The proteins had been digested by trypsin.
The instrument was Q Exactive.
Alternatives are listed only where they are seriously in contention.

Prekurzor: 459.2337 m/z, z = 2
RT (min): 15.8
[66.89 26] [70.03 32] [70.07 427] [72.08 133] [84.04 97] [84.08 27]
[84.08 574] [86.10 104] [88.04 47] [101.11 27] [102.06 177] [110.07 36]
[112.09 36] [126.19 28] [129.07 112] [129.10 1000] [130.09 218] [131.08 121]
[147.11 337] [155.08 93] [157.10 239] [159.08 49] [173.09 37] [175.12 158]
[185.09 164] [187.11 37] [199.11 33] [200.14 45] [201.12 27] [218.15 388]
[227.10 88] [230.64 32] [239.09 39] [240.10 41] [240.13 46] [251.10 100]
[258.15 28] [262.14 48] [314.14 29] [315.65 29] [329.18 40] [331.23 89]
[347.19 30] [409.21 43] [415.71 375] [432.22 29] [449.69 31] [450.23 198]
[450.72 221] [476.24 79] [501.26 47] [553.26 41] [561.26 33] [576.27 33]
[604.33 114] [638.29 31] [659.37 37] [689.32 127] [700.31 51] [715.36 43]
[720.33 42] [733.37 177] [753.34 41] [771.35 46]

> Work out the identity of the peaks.
147.11 [y1+ +K], 218.15 [y2+ +A], 347.19 [y3+ +E], 476.24 [y4+ +E], 604.33 [y5+ +K], 733.37 [y6+ +E], 415.71 [y7++ +P], 185.09 [b2+ +SP], 314.14 [b3+ +E], 700.31 [b6+ +KEE], 771.35 [b7+ +A], 129.10 [y1-H2O+], 130.09 [y1-NH3+], 200.14 [y2-H2O+], 201.12 [y2-NH3+], 329.18 [y3-H2O+], 715.36 [y6-H2O+], 553.26 [b5-H2O+], 753.34 [b7-H2O+], 157.10 [a2+], 450.23 [parent-H2O++], 450.72 [parent-NH3++], 199.11 [int PE-CO], 227.10 [int PE], 240.13 [int EK-H2O], 258.15 [int EK], 70.07 [Imm-P], 84.04 [Imm-E-H2O], 84.08 [Imm-K-NH3], 101.11 [Imm-K], 102.06 [Imm-E]

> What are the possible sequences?
SPEKEEAK [almost certain]

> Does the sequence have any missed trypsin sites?
It contains 1, located after K4.

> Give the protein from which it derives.
Neurofilament heavy polypeptide (NEFH, A0A5F7ZGF5, Macaca mulatta), residues 532 to 539 (other genes whose proteins hold it: 1).